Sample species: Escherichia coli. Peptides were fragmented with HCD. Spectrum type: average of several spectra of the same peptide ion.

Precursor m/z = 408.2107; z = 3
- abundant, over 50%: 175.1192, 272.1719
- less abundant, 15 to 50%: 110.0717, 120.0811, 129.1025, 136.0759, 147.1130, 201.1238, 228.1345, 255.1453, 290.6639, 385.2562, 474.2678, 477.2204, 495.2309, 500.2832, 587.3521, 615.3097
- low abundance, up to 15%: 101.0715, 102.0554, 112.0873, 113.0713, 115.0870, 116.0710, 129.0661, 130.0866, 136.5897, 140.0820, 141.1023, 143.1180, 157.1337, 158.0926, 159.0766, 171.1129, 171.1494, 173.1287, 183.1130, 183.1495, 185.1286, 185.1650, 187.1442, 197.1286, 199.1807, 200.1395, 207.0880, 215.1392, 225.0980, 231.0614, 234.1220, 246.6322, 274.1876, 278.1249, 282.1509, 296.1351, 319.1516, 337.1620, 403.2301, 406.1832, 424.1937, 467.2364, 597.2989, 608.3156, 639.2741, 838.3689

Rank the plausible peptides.
AQHSALDDIPR
Confidence: 99%

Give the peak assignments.
Q immonium	101.07
H immonium	110.07
R-17 immonium	112.09
y2^2	136.59
internal AL-28	157.13
y1-17	158.09
internal SA	159.08
y1	175.12
internal AL	185.13
internal HS-18	207.09
internal HS	225.10
internal DD	231.06
y2-17	255.15
y2	272.17
internal HSA-18	278.12
internal HSA	296.14
b3-18	319.15
b3	337.16
y3	385.26
b4-18	406.18
b4	424.19
a5	467.24
b5-18	477.22
b5	495.23
y4	500.28
y5-18	597.30
b6	608.32
y5	615.31
b8	838.37

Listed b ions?
b3, b4, b5, b6 and b8.

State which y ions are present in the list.
y1, y2, y3, y4 and y5.